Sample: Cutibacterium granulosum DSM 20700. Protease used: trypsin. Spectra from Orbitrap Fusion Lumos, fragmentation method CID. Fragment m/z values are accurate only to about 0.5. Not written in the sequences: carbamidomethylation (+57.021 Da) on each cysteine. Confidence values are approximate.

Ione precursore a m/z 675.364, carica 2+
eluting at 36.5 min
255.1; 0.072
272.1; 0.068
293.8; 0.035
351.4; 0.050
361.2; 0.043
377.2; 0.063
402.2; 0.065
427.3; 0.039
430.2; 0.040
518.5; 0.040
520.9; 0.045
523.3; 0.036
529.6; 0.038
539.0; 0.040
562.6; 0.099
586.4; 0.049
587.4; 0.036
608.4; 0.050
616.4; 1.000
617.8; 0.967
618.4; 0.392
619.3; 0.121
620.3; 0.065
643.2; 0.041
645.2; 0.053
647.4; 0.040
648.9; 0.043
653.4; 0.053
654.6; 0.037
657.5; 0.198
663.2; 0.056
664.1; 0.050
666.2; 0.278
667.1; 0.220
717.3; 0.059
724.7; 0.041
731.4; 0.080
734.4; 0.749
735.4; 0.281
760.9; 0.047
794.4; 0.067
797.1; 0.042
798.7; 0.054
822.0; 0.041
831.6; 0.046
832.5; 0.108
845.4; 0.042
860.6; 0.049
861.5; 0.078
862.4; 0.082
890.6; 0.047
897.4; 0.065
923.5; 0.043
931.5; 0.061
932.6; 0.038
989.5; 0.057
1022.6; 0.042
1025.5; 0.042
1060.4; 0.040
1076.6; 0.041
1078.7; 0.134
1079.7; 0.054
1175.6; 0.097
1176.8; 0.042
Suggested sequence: DRFVTDGVVSVR (99%)
Modifications: none
Monoisotopic mass: 1348.7099 Da
Matched intensity: 63%
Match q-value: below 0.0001
Protein: Pyridoxamine 5'-phosphate oxidase putative domain-containing protein (H641_07932, U1GBM0)
Location: 49-60
Neutral mass: 1348.713 Da
Order not shown by the fragments: G7-V8
Fragment annotation: y3 at 361.2, y6 at 616.4, y7 at 731.4, y8 at 832.5, y9 at 931.5, y10 at 1078.7, y11++ at 617.8, b2 at 272.1, b5 at 619.3, b6 at 734.4, b8 at 890.6, b9 at 989.5, b10 at 1076.6, b11 at 1175.6, b2-NH3 at 255.1, b3-NH3 at 402.2, b6-NH3 at 717.3, p-H2O++ at 666.2, b5 13C at 620.3, b6 13C at 735.4, y9 13C at 932.6, y10 13C at 1079.7, b11 13C at 1176.8